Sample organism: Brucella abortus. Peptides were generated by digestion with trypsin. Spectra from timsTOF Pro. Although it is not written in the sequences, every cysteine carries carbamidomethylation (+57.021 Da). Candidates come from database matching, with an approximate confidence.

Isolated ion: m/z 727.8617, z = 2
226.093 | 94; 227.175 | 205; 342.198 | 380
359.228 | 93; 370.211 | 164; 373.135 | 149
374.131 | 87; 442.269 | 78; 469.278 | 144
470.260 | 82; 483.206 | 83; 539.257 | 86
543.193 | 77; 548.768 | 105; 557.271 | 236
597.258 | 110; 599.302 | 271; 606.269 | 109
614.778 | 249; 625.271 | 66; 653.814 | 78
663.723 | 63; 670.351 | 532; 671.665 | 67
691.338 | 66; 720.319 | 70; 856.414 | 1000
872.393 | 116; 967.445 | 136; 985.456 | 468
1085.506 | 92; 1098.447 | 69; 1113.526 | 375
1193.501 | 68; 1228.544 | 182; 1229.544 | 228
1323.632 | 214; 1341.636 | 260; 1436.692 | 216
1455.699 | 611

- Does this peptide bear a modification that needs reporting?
  No modification to report.

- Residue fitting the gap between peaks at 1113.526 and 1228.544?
  The difference is 115.018, which corresponds to aspartate (D), residue mass 115.027.

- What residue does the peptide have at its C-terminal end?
  L/I, that is, leucine or isoleucine.

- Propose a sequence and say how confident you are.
  LLDQEGESNVHTL
Estimated probability: 0.99

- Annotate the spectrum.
  370.211 (y3); 469.278 (y4); 670.351 (y6); 856.414 (y8); 985.456 (y9); 1113.526 (y10); 557.271 (y10++); 1228.544 (y11); 614.778 (y11++); 1341.636 (y12); 227.175 (b2); 342.198 (b3); 470.260 (b4); 599.302 (b5); 872.393 (b8); 1085.506 (b10); 1323.632 (b12); 967.445 (y9-H2O); 606.269 (y11-NH3++); 442.269 (a4); 373.135 (DQE internal); 1229.544 (y11 M+1)